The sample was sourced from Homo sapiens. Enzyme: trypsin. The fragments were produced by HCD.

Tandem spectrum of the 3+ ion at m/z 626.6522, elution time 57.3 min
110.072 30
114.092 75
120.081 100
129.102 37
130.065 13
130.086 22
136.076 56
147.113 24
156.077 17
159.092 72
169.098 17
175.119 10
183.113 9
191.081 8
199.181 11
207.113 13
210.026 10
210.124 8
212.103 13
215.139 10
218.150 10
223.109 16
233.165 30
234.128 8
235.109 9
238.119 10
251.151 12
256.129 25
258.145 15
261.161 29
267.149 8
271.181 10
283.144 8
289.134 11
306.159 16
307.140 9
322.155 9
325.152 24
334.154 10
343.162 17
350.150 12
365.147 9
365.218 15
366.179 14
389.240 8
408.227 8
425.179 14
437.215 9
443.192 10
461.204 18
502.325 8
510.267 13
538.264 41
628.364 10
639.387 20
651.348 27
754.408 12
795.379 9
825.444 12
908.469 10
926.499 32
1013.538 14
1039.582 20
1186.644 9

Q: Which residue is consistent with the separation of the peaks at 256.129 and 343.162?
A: The gap equals 87.033 and corresponds to serine (S), which has a residue mass of 87.032.

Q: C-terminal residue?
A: K, that is, lysine.

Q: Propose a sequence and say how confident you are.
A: (ac)-VNSYWFITADHLIEK (0.99)

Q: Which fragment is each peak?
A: 147.113 y1; 389.240 y3; 502.325 y4; 639.387 y5; 754.408 y6; 825.444 y7; 926.499 y8; 1039.582 y9; 1186.644 y10; 256.129 b2; 343.162 b3; 129.102 y1-H2O; 130.086 y1-NH3; 258.145 y2-H2O; 238.119 b2-H2O; 325.152 b3-H2O; 114.092 a1; 215.139 IT internal; 233.165 FI-CO internal; 251.151 HL internal; 261.161 FI internal; 306.159 WF-CO internal; 322.155 YW-CO internal; 334.154 WF internal; 350.150 YW internal; 365.147 NSY internal; 366.179 DHL internal; 425.179 TADH internal; 437.215 ADHL internal; 110.072 H immonium; 120.081 F immonium; 136.076 Y immonium; 159.092 W immonium